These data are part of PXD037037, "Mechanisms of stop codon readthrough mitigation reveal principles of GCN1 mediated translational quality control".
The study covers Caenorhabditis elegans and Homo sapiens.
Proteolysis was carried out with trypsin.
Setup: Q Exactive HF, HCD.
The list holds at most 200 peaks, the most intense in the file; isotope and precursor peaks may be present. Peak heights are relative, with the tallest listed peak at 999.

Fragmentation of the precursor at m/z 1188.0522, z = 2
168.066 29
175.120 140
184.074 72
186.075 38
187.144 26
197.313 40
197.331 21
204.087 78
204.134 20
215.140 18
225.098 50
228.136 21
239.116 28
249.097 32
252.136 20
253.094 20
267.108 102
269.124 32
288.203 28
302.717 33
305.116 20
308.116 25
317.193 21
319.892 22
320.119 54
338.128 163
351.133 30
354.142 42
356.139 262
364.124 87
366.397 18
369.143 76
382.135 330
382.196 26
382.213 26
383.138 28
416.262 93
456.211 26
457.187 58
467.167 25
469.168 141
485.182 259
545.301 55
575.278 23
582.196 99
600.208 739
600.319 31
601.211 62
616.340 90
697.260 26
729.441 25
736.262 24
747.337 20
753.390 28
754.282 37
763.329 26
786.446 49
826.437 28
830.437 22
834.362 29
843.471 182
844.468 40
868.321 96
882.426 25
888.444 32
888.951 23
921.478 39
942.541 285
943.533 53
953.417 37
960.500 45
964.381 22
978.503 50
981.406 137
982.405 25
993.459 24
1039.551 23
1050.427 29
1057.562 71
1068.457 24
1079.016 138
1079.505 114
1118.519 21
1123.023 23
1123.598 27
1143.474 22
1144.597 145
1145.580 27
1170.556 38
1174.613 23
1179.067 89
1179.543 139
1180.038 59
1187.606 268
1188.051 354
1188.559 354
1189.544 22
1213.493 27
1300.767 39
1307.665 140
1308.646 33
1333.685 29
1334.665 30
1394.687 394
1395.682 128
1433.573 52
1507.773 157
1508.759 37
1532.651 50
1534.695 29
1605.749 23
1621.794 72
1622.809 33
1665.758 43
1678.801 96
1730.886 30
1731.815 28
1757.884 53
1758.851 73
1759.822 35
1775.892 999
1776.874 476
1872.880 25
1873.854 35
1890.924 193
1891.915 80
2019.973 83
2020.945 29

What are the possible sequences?
MSHEDPGNISYSDVGGLAEQIR (prob. 0.99)

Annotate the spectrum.
y17 at 1775.89 | b5 at 600.21 | y13 at 1394.69 | parent++ 13C at 1188.56 | parent++ at 1188.05 | int. HED at 382.14 | y9 at 942.54 | b3 at 356.14 | b4 at 485.18 | y18 at 1890.92 | y8 at 843.47 | b3-H2O at 338.13 | y14 at 1507.77 | y11 at 1144.60 | int. SHED at 469.17 | y12 at 1307.67 | y1 at 175.12 | parent-NH3++ at 1179.54 | y20++ at 1079.02 | b9 at 981.41 | y13 13C at 1395.68 | int. HE at 267.11 | b5-H2O at 582.20 | b8 at 868.32 | y3 at 416.26 | y5 at 616.34 | int. HED-H2O at 364.12 | y19 at 2019.97 | y18 13C at 1891.92 | y17-NH3 at 1758.85 | y15 at 1621.79 | y10 at 1057.56 | b5 13C at 601.21 | parent-NH3++ 13C at 1180.04 | a4 at 457.19 | y4 at 545.30 | y17-H2O at 1757.88 | b13 at 1433.57 | int. SH at 225.10 | b14 at 1532.65 | y7 at 786.45 | int. SHE at 354.14 | y8 13C at 844.47 | b7 at 754.28 | a9 at 953.42 | y15 13C at 1622.81 | int. HE-H2O at 249.10 | int. PGN at 269.12 | y17++ at 888.44 | b10-H2O at 1050.43 | int. HED 13C at 383.14 | y8-NH3 at 826.44 | y2 at 288.20 | int. HE-CO at 239.12 | b11-H2O at 1213.49 | b6 at 697.26 | y18-H2O at 1872.88 | b9 13C at 982.41 | b4-H2O at 467.17 | b7-H2O at 736.26 | b10 at 1068.46 | y17++ 13C at 888.95 | y10-H2O at 1039.55 | b9-NH3 at 964.38 | int. NI at 228.14

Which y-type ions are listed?
y1, y2, y3, y4, y5, y7, y8, y9, y10, y11, y12, y13, y14, y15, y17, y18, y19 and y20.